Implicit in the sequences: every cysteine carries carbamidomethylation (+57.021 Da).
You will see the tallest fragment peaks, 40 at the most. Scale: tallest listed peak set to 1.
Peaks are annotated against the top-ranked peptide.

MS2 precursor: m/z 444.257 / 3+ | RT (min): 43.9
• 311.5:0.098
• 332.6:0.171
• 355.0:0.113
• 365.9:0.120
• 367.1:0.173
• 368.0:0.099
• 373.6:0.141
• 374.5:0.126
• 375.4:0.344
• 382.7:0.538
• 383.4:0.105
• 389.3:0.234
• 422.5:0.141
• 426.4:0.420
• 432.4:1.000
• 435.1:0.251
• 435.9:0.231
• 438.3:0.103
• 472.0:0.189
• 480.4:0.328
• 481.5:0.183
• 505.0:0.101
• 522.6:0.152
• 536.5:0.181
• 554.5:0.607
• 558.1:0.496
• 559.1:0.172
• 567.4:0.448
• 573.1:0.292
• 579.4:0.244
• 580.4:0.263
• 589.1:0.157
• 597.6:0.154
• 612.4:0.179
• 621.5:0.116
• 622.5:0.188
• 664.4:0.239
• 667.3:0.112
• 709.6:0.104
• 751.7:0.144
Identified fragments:
382.7 y7++
389.3 b7++
426.4 y4
438.3 b4
505.0 y9++
554.5 y5
567.4 b5
589.1 b11++ or y11-H2O++
664.4 b6
Putative peptide: K[Label:13C(6)15N(2)]SVDEPLQTGIK[Label:13C(6)15N(2)]
Match confidence: confident
Close rivals: -
Calculated mass: 1329.7475 Da; Cleavages seen: 6 of 11; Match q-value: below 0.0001; Protein match: ATP synthase subunit alpha (atpA, A6QIU9); Observed mass: 1329.749 Da

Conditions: Sampled organism(s): Staphylococcus aureus subsp. aureus str. Newman. The sample was digested using trypsin. The fragmentation method was CID. The fragment scans are low resolution (about ±0.5 m/z).